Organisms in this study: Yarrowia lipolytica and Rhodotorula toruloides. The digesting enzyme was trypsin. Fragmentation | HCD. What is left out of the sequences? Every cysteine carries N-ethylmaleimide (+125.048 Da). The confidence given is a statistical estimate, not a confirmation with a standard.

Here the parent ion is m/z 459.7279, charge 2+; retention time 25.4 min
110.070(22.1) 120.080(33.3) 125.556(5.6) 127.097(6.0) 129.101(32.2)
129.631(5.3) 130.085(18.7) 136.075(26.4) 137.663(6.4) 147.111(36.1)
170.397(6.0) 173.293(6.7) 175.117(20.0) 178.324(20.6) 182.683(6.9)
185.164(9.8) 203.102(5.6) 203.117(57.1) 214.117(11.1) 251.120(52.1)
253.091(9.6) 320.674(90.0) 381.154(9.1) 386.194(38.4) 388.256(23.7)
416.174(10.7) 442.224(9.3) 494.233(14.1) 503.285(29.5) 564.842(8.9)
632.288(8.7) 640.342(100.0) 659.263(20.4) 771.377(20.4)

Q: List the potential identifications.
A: FMHDAGIK
Match probability: 99%

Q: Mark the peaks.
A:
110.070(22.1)[H immonium] 120.080(33.3)[F immonium] 125.556(5.6)[?] 127.097(6.0)[?] 129.101(32.2)[y1-H2O]
129.631(5.3)[?] 130.085(18.7)[y1-NH3] 136.075(26.4)[?] 137.663(6.4)[?] 147.111(36.1)[y1]
170.397(6.0)[?] 173.293(6.7)[?] 175.117(20.0)[?] 178.324(20.6)[?] 182.683(6.9)[?]
185.164(9.8)[?] 203.102(5.6)[?] 203.117(57.1)[?] 214.117(11.1)[?] 251.120(52.1)[a2]
253.091(9.6)[internal HD] 320.674(90.0)[y6++] 381.154(9.1)[internal HDAG] 386.194(38.4)[y7++] 388.256(23.7)[y4]
416.174(10.7)[b3] 442.224(9.3)[?] 494.233(14.1)[?] 503.285(29.5)[y5] 564.842(8.9)[?]
632.288(8.7)[?] 640.342(100.0)[y6] 659.263(20.4)[b6] 771.377(20.4)[y7]

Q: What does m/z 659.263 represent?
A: The peak at m/z 659.263 is b6: the first 6 residues (FMHDAG), charge 1+.

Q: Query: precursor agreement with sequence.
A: Calc. m/z 459.7287, error -1.8 ppm.

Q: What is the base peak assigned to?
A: The ion y6 gives the peak at m/z 640.342; it corresponds to the last 6 residues (HDAGIK), charge 1+.